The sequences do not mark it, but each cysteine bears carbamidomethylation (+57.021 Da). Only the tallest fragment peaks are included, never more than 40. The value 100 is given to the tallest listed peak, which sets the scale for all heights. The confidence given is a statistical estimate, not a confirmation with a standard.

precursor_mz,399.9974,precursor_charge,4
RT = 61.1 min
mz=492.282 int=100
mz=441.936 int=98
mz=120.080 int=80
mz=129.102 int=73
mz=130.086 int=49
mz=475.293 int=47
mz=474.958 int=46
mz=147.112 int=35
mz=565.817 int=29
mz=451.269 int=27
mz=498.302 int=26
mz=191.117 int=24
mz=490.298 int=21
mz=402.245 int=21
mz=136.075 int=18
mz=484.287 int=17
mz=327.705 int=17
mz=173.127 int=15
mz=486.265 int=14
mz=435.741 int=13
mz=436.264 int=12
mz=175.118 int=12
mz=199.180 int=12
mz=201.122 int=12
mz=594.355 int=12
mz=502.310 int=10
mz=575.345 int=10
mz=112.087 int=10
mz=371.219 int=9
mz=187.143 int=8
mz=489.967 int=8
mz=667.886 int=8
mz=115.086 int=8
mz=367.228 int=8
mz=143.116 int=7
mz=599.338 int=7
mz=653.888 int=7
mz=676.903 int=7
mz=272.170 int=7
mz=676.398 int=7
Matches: {"RLIDRPLRPSFVK": 0.99}
Theoretical neutral mass: 1595.9624 Da; Precursor error: -1.2 ppm; Explained intensity: 43%; Backbone bonds with an ion: 5 of 12; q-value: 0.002; Peptide ends: one end was not made by the enzyme; Residues the ladder does not order: R1-D4, P6-S10
Assigned peaks: immonium F (120.080); y1-H2O (129.102); y1-NH3 (130.086); y1 (147.112); b11³⁺ (451.269); b4 (498.302); b10³⁺ (402.245); b12³⁺ (484.287); b5²⁺ (327.705); b10-NH3²⁺ (594.355); b8-NH3²⁺ (502.310); immonium R-NH3 (112.087); b11-NH3²⁺ (667.886); y10-NH3²⁺ (599.338); b11²⁺ isotope (676.903); b11²⁺ (676.398)

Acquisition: Sample conditions: organism: Homo sapiens; material: dental calculus (archaeological). The proteins underwent trypsin digestion. Fragmentation: HCD; instrument: Q Exactive Plus.